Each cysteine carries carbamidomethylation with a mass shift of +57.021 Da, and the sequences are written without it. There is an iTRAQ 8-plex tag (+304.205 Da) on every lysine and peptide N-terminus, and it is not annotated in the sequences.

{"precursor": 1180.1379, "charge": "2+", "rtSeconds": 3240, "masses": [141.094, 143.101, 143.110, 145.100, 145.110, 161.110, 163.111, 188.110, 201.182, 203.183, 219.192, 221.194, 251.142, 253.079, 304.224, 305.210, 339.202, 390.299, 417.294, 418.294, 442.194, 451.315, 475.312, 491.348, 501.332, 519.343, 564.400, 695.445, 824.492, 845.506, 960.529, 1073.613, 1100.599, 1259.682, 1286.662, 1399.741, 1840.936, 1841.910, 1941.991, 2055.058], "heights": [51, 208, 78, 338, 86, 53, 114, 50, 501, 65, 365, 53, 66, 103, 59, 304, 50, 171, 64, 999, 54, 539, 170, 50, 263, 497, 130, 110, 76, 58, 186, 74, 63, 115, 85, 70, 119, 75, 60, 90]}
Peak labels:
  451.32 y1
  564.40 y2
  695.45 y3
  824.49 y4
  1100.60 y6
  1286.66 y8
  1399.74 y9
  1840.94 y13
  1941.99 y14
  418.29 b1
  519.34 b2
  845.51 b5
  960.53 b6
  1073.61 b7
  1259.68 b9
  501.33 b2-H2O
  390.30 a1
  491.35 a2
  442.19 int(PTQD)
Match: ITPTQDLGEFEEMIK
Posterior probability: 99%
Mods: only the fixed ones
Explained intensity: 56%
Cleavages seen: 10 of 14
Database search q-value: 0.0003

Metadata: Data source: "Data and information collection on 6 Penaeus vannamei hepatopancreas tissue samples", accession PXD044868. The origin of the sample is Penaeus vannamei. Sample conditions: material: hepatopancreas; treatment: white spot syndrome virus infection; time: 12 h post infection. The protease here was trypsin. Instrument = Q Exactive HF.